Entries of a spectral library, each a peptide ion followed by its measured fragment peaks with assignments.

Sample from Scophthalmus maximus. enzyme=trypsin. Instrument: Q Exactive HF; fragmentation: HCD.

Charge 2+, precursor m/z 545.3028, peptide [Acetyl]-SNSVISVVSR
- MZ 110.071 INT 15
- MZ 112.039 INT 6
- MZ 120.081 INT 29
- MZ 129.103 INT 10
- MZ 130.050 INT 4 b1
- MZ 130.065 INT 7
- MZ 130.086 INT 5
- MZ 133.061 INT 3
- MZ 136.076 INT 28
- MZ 141.066 INT 5
- MZ 141.102 INT 4
- MZ 143.118 INT 5
- MZ 147.112 INT 12
- MZ 150.058 INT 6
- MZ 159.092 INT 13
- MZ 169.061 INT 6
- MZ 171.113 INT 4
- MZ 171.149 INT 4
- MZ 173.128 INT 8
- MZ 175.119 INT 17 y1
- MZ 183.150 INT 6
- MZ 184.072 INT 7
- MZ 187.144 INT 6
- MZ 199.180 INT 4
- MZ 200.140 INT 14
- MZ 201.123 INT 23
- MZ 204.134 INT 4
- MZ 211.145 INT 4
- MZ 214.154 INT 5
- MZ 215.140 INT 3
- MZ 221.130 INT 4
- MZ 223.156 INT 4
- MZ 225.959 INT 4
- MZ 226.082 INT 15 b2-18
- MZ 228.134 INT 10
- MZ 229.119 INT 18
- MZ 231.114 INT 4
- MZ 233.165 INT 6
- MZ 242.150 INT 10
- MZ 244.092 INT 4 b2
- MZ 244.166 INT 4
- MZ 245.128 INT 5 y2-17
- MZ 249.125 INT 4
- MZ 249.160 INT 10
- MZ 260.108 INT 4
- MZ 262.147 INT 6 y2
- MZ 276.168 INT 5
- MZ 277.154 INT 6
- MZ 283.142 INT 4
- MZ 294.180 INT 4
- MZ 303.131 INT 5 a3
- MZ 305.184 INT 6
- MZ 311.172 INT 5
- MZ 313.114 INT 45 b3-18
- MZ 331.125 INT 14 b3
- MZ 344.196 INT 5 y3-17
- MZ 361.215 INT 10 y3
- MZ 385.171 INT 4
- MZ 401.181 INT 7
- MZ 412.182 INT 24 b4-18
- MZ 413.176 INT 4
- MZ 416.263 INT 4
- MZ 430.193 INT 6 b4
- MZ 454.192 INT 8
- MZ 460.283 INT 8 y4
- MZ 500.249 INT 4
- MZ 504.789 INT 5
- MZ 519.295 INT 4
- MZ 527.287 INT 4
- MZ 527.758 INT 4
- MZ 536.291 INT 14 parent-18^2
- MZ 547.320 INT 42 y5
- MZ 558.246 INT 4
- MZ 575.302 INT 7
- MZ 577.323 INT 4
- MZ 606.334 INT 10
- MZ 618.367 INT 4
- MZ 657.348 INT 12
- MZ 660.404 INT 100 y6
- MZ 662.371 INT 8
- MZ 677.366 INT 4
- MZ 726.895 INT 4
- MZ 728.385 INT 7
- MZ 733.392 INT 10
- MZ 750.342 INT 22
- MZ 759.476 INT 23 y7
- MZ 761.391 INT 10
- MZ 784.446 INT 6
- MZ 816.425 INT 8
- MZ 829.445 INT 9
- MZ 839.477 INT 4
- MZ 841.455 INT 4
- MZ 842.467 INT 5
- MZ 846.495 INT 13 y8
- MZ 847.465 INT 6
- MZ 848.474 INT 12
- MZ 860.452 INT 17
- MZ 863.430 INT 9
- MZ 921.499 INT 8
- MZ 989.489 INT 5
Assignment confidence: 90%